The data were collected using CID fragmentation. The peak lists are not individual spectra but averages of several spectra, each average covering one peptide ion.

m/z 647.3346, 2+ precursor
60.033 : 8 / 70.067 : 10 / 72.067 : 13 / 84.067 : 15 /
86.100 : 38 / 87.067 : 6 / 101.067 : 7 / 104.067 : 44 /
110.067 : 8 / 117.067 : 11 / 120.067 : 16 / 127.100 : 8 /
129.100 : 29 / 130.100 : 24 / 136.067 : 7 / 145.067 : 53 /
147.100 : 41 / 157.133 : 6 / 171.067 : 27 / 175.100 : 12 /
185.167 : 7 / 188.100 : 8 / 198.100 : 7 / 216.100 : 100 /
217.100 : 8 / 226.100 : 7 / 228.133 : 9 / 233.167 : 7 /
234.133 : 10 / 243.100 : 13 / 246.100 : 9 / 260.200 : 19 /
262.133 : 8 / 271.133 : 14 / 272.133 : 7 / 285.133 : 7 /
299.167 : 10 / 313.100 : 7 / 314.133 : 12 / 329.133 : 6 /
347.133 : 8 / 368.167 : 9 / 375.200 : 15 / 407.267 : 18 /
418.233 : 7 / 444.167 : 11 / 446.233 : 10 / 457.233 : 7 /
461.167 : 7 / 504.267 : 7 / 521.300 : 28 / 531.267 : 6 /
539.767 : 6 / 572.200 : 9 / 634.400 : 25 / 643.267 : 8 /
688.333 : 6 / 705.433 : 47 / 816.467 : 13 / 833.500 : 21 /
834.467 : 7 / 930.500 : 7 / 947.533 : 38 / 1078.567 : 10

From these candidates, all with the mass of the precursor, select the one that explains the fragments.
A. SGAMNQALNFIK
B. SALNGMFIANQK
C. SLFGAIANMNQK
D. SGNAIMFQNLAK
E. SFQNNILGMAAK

It's A: SGAMNQALNFIK.

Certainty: 99%
Fragment assignments: y2 = 260.200; y3 = 407.267; y4 = 521.300; y5 = 634.400; y6 = 705.433; y7 = 833.500; y8 = 947.533; y9 = 1078.567; b3 = 216.100; b4 = 347.133; b5 = 461.167; y1-H2O = 129.100; y4-NH3 = 504.267; y7-NH3 = 816.467; y8-NH3 = 930.500; y9-NH3++ = 531.267; b4-H2O = 329.133; b5-NH3 = 444.167; b6-NH3 = 572.200; b7-NH3 = 643.267; a2 = 117.067; a3 = 188.100; internal LN = 228.133; internal LNF = 375.200; b3 13C = 217.100